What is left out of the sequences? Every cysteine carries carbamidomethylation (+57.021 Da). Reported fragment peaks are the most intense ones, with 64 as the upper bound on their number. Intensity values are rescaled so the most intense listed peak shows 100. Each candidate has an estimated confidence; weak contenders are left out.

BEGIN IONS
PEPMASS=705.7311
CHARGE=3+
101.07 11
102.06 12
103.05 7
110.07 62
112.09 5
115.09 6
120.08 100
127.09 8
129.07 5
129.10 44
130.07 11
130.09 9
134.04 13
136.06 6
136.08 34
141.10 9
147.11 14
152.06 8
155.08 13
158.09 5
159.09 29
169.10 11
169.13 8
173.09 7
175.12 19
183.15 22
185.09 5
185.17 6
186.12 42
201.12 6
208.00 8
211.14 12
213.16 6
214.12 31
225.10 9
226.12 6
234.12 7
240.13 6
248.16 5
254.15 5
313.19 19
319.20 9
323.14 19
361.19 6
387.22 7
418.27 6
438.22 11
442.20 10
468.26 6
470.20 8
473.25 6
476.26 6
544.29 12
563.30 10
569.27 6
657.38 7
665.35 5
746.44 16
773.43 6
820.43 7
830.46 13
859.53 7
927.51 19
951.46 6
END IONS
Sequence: NVVIAYEPIWAIGTGLVATK
Confidence: 90%
Other candidates: none in contention
Mods: none; Molecular formula: C100H159N23O27; Theoretical neutral mass: 2114.1776 Da; Precursor mass error: -2.9 ppm; Matched intensity: 34%; Cleavages seen: 8 of 19; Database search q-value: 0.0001; Organism: Neurospora crassa; Order taken from the database: N1-V2, I4-A11, G13-L16
Peaks accounted for: 102.06 is Imm-E; 129.10 is y1-H2O+; 130.09 is y1-NH3+; 136.08 is Imm-Y; 147.11 is y1+; 159.09 is Imm-W; 186.12 is a2+; 201.12 is y4-NH3++; 214.12 is b2+; 248.16 is y2+; 313.19 is b3+; 319.20 is y3+; 418.27 is y4+; 468.26 is PIWA internal; 746.44 is y8+; 859.53 is y9+

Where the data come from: The sample was obtained from Neurospora crassa. Recorded for this sample: strain: FGSC 2489; genotype: wild type; medium: Vogel's salts, pre-grown on 2% sucrose; treatment: D-glucose; dose: 2 mM; time: 2 minute; extract: IMAC phosphopeptide enrichment. Enzyme: trypsin. The mass spectrometer was Q Exactive.